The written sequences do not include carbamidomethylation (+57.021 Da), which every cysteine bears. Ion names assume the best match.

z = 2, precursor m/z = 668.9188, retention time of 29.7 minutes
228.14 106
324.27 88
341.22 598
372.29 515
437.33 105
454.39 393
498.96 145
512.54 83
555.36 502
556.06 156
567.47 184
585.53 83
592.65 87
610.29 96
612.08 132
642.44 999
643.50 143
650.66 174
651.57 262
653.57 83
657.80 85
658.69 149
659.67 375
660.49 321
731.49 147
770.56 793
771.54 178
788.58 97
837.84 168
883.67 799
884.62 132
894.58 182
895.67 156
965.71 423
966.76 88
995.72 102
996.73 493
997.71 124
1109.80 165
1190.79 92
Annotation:
372.29,y4+
585.53,y6+
642.44,y7+
770.56,y8+
883.67,y9+
996.73,y10+
498.96,y10++
1109.80,y11+
555.36,y11++
612.08,y12++
228.14,b2+
341.22,b3+
454.39,b4+
567.47,b5+
965.71,b9+
1190.79,b12+
324.27,b3-NH3+
437.33,b4-NH3+
659.67,prec-H2O++
643.50,y7+ 13C
771.54,y8+ 13C
884.62,y9+ 13C
966.76,b9+ 13C
997.71,y10+ 13C
Hits:
1) NLLLIKGNVPGAK, high
Mods: none
Chemical formula: C61H109N17O16
Calculated mass: 1335.8238 Da
Matched intensity: 77%
Bonds covered: 9 of 12
Protein: Large ribosomal subunit protein uL3 (rplC, P42920)
Location: 184-196
Species: Bacillus subtilis
Precursor neutral mass: 1335.823 Da

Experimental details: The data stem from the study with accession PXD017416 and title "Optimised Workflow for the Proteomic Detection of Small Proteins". The specimen is from Bacillus subtilis subsp. subtilis str. 168. Sample details: strain: 168 trp+; material: cells (intracellular proteins); extract: Arg-C digest; method: LTQ Orbitrap Elite, CID. Acquired with CID fragmentation. Expect fragment mass errors of up to 0.5 m/z.